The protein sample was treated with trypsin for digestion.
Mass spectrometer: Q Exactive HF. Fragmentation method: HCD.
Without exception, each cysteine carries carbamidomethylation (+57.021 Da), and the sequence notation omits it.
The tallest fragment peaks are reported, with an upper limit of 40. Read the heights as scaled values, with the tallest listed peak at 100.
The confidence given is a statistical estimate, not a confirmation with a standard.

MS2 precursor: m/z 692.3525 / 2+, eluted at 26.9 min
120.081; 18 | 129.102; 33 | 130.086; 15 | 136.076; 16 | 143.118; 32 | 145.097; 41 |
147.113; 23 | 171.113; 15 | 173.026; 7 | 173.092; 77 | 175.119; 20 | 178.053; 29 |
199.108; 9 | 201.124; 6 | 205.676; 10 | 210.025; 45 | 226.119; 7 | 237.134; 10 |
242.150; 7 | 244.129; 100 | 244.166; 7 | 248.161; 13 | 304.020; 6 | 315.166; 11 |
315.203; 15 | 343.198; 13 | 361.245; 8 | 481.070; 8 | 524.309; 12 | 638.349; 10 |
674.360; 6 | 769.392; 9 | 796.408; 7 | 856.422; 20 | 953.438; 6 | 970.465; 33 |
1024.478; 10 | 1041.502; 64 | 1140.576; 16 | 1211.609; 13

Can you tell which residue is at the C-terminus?
Lysine, i.e. K.

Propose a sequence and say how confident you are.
{"TAAVANSMNYLTK": "99%"}

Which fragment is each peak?
y1-H2O at 129.102 | y1-NH3 at 130.086 | immonium Y at 136.076 | internal AV-CO at 143.118 | a2 at 145.097 | y1 at 147.113 | internal AV at 171.113 | b2 at 173.092 | b3-H2O at 226.119 | internal AAV at 242.150 | b3 at 244.129 | y2 at 248.161 | a4 at 315.203 | b4 at 343.198 | y3 at 361.245 | y4 at 524.309 | y5 at 638.349 | y6 at 769.392 | y7 at 856.422 | y8-NH3 at 953.438 | y8 at 970.465 | y9-NH3 at 1024.478 | y9 at 1041.502 | y10 at 1140.576 | y11 at 1211.609

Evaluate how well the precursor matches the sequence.
The error is +2.9 ppm, given a calculated m/z of 692.3505.